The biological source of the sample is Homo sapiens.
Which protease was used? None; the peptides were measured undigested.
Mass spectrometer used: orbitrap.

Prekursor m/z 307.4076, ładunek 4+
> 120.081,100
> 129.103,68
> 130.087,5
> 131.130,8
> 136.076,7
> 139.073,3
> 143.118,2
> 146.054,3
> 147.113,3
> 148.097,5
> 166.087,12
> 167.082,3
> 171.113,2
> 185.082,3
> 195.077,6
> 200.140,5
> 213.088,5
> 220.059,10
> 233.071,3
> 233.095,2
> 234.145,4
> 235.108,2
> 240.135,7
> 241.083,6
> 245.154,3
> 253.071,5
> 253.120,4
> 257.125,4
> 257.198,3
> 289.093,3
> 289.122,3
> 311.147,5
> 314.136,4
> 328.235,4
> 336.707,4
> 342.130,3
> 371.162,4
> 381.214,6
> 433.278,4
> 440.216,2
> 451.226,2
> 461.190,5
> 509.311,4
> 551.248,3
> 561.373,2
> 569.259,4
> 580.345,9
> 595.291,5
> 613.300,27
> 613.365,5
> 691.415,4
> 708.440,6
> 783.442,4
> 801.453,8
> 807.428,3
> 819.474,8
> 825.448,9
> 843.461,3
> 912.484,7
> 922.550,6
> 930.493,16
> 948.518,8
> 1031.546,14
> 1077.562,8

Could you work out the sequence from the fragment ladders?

Precursor at m/z 307.4076 and 4+, hence neutral mass 1225.601 Da.

y series | from C-terminus | start H2O + H+ (19.018):
y1 166.087: +147.069 = F
y2 253.120: +87.033 = S
y3 381.214: +128.094 = K
y4 509.311: +128.097 = K
y5 580.345: +71.034 = A
y6 708.440: +128.095 = K
Interval from the last y ion to the full peptide (MH+): 518.17 = a gap (residues unknown)

From these steps alone: [518.17 Da]KAKKSF.

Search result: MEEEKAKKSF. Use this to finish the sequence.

Gap 518.17 -> MEEE (518.168)
Peptide mass: 1225.601 Da (calculated).

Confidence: high, 99%
Marked peaks: immonium F 120.081, y1 166.087, a2 233.095, y2-H2O 235.108, y2 253.120, int KAK 328.235, y3 381.214, y4 509.311, y5 580.345, y6-NH3 691.415, y6 708.440, y7-H2O 819.474, y8-H2O 948.518, y9-H2O 1077.562